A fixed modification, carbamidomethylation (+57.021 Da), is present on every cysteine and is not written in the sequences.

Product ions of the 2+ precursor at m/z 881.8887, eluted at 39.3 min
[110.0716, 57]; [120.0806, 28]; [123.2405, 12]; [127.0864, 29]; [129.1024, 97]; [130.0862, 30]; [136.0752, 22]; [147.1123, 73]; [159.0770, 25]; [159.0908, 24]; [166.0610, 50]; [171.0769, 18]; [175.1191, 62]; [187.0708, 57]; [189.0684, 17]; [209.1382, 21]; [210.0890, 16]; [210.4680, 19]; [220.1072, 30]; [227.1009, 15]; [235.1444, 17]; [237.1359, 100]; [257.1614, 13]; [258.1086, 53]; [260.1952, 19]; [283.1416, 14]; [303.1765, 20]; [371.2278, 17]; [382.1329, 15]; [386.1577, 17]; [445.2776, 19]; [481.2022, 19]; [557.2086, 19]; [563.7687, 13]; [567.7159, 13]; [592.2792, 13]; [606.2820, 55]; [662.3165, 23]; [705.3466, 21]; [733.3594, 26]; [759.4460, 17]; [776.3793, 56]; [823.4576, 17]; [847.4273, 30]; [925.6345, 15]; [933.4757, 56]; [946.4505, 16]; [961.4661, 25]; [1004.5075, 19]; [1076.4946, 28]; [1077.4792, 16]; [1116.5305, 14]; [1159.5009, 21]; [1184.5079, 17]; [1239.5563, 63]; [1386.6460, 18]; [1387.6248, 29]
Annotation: y1 +R (175.1191), y2 +Q (303.1765), y5 +SSE (606.2820), y6 +V (705.3466), y8 +AA (847.4273), y9 +N (961.4661), y10 +D (1076.4946), y11 +Y (1239.5563), b2 +MG (189.0684), immonium F (120.0806), immonium Y (136.0752)
Candidates:
1) MGTSFYDNAAVSSEQR: 99%
Modifications: none; Chemical formula: C73H111N21O28S; Monoisotopic mass: 1761.7628 Da; Bonds covered: 9 of 15; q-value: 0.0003; From protein: Uncharacterized protein (PHATRDRAFT_46336, B7G0V7); Protein positions: 190-205
Likely co-fragmented peptide: AADNSDDAASIAGCVAGAK, 2+, precursor 882.39. Ions: y1 (147.1123), b3 (258.1086), y5 (445.2776), y8 (733.3594), y10 (933.4757)

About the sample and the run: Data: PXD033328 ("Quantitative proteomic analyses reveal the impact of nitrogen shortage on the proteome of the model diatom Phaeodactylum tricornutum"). The sample is from Phaeodactylum tricornutum. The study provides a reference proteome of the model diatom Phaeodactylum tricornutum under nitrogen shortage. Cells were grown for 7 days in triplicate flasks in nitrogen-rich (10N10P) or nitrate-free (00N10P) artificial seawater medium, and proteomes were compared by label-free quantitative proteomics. Conditions of this sample: strain: Pt1 CCMP2561; material: cells; time: 7 days. The peptides come from proteins digested with trypsin. Tandem mass spectra were obtained on Q Exactive HF by means of HCD fragmentation.